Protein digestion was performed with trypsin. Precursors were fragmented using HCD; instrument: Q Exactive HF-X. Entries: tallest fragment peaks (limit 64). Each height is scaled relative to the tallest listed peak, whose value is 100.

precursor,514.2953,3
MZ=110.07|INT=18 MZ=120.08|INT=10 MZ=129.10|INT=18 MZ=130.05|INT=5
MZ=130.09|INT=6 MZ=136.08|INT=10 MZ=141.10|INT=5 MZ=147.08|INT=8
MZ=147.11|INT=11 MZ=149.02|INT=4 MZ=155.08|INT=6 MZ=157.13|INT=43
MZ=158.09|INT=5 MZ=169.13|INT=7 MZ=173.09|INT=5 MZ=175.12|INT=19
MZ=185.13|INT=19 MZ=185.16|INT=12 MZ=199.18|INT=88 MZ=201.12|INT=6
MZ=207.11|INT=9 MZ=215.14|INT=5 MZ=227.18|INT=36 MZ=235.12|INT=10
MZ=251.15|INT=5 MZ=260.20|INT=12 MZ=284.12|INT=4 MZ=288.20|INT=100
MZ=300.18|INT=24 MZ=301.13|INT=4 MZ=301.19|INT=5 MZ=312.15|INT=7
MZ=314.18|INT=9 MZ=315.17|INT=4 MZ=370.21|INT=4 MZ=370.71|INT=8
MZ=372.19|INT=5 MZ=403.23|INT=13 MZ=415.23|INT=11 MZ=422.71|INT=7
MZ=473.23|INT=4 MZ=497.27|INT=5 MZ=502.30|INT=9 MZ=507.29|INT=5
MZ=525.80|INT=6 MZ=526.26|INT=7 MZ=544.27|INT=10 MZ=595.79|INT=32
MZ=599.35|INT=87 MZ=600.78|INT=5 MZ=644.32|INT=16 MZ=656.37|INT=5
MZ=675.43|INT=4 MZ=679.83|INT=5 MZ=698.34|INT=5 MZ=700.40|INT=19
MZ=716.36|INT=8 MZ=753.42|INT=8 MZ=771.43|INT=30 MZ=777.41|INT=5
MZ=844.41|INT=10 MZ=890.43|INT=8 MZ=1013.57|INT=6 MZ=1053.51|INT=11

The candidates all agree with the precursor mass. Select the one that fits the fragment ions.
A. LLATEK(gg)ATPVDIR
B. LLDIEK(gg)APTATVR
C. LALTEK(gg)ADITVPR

A, i.e. LLATEK(gg)ATPVDIR.

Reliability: confident, 99%
Annotated peaks: 175.12: y1, 288.20: y2, 403.23: y3, 502.30: y4, 599.35: y5, 300.18: y5++, 700.40: y6, 771.43: y7, 1013.57: y8, 507.29: y8++, 227.18: b2, 158.09: y1-NH3, 199.18: a2, 155.08: int. AT-H2O, 157.13: int. LA-CO, 173.09: int. AT, 185.13: int. LA, 312.15: int. PVD, 314.18: int. K(gg)A, 372.19: int. EK(gg), 415.23: int. K(gg)AT, 473.23: int. TEK(gg), 544.27: int. ATEK(gg)